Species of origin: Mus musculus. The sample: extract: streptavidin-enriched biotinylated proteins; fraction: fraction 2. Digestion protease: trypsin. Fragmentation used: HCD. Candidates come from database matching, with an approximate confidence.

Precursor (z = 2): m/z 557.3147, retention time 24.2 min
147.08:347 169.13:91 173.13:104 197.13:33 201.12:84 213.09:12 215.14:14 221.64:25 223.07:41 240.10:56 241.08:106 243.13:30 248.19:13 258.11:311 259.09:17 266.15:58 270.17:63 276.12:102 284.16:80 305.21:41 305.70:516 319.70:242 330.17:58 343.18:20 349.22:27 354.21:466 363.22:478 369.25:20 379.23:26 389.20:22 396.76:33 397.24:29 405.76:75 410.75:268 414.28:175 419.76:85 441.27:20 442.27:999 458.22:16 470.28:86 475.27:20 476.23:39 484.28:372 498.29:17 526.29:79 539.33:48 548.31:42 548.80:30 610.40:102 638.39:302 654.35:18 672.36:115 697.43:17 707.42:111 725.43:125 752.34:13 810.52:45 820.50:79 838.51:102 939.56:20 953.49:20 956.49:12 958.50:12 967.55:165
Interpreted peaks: y1 +Q at 147.08, y2 +E at 276.12, y3 +L at 389.20, y4 +S at 476.23, y6 +PV at 672.36, b1 +[TMTpro]-H at 442.27, b2 +P at 539.33, b3 +V at 638.39, b4 +S at 725.43, b4++ at 363.22, b5 +L at 838.51, b5++ at 419.76, b6 +E at 967.55, b6++ at 484.28, y2-H2O at 258.11, y2-NH3 at 259.09, y4-H2O at 458.22, y6-H2O at 654.35, b4-H2O at 707.42, b4-H2O++ at 354.21, b5-H2O at 820.50, b5-H2O++ at 410.75, b6-H2O++ at 475.27, a1 at 414.28, a3 at 610.40, a4 at 697.43, a5 at 810.52, a6 at 939.56, precursor-H2O++ at 548.31, precursor-NH3++ at 548.80, internal PV-CO at 169.13, internal SL-CO at 173.13, internal PV at 197.13, internal SL at 201.12, internal LE-CO at 215.14, internal LE at 243.13, internal PVS-H2O at 266.15, internal PVS at 284.16, internal SLE at 330.17, internal PVSL at 397.24, internal PVSLE at 526.29, cleaved tag at 305.21
First choice: [TMTpro]-HPVSLEQ (confidence 99%)
Chemical formula: C43[13C]7H81N11[15N]2O15 | Calculated monoisotopic mass: 1112.6151 Da | Taxon: Mus musculus | Termini: one end was not made by the enzyme | Order not fixed by the main ion series: none